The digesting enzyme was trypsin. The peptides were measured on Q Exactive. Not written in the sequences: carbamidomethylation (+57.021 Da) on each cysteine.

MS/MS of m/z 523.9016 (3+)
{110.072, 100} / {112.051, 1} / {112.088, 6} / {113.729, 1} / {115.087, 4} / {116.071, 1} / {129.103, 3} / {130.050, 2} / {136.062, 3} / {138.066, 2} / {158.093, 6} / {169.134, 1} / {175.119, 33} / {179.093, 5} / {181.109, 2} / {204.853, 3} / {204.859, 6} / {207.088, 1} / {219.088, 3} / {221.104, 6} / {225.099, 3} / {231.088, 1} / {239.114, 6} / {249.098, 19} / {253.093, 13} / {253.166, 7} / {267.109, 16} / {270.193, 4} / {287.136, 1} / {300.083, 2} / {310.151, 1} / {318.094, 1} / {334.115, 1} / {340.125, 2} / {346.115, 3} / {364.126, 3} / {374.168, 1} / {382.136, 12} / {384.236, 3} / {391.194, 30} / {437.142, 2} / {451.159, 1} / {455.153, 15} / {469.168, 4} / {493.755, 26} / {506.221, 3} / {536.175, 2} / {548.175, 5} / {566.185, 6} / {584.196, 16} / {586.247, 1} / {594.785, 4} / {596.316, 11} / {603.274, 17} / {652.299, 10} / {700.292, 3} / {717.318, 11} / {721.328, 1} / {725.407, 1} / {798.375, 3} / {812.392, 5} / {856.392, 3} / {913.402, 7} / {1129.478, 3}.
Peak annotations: imm H at 110.072, imm R-NH3 at 112.088, b(1) at 130.050, y(1)-NH3 at 158.093, y(1) at 175.119, internal-HD-CO at 225.099, a(2) at 239.114, b(2)-H2O at 249.098, internal-HD at 253.093, b(2) at 267.109, internal-LR at 270.193, y(2)-NH3 at 287.136, internal-DSD-H2O at 300.083, internal-DSD at 318.094, internal-HDS at 340.125, b(3)-H2O at 364.126, y(3)-NH3 at 374.168, b(3) at 382.136, internal-LRN at 384.236, y(3) at 391.194, b(4)-H2O at 451.159, internal-HDSD at 455.153, b(4) at 469.168, y(8)++ at 493.755, y(4) at 506.221, b(5)-H2O at 566.185, b(5) at 584.196, y(5)-NH3 at 586.247, y(10)++ at 594.785, y(5) at 603.274, y(11)++ at 652.299, y(6)-NH3 at 700.292, y(6) at 717.318, y(7)-NH3 at 856.392
Putative peptide: (ac)-SHDSDLRNPDSER (99%)
Mods: acetylation on the N-terminus; Chemical formula: C61H96N22O27; Neutral mass: 1568.683 Da; Residues the ladder does not order: L6-R7, S11-E12